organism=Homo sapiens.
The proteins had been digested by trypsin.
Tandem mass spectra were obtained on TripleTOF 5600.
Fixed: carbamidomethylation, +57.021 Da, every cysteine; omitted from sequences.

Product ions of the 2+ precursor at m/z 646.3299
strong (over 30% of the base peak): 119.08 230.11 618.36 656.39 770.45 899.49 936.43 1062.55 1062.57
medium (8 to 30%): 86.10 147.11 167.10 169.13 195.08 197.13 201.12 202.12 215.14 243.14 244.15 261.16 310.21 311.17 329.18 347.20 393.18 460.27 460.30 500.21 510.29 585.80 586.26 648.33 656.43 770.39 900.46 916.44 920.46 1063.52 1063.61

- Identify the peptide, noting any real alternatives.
  - TQYENPVLEAK (confident)

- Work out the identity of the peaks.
  immonium L/I (86.10) | y1 (147.11) | a2 (202.12) | b2 (230.11) | int PVL (310.21) | int NPV (311.17) | y3-H2O (329.18) | b3 (393.18) | y4 (460.27) | int PVLEA (510.29) | y6 (656.39) | y7 (770.45) | y8 (899.49) | y9 (1062.55)

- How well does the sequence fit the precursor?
  The m/z calculates to 646.3301, so the error is -0.3 ppm.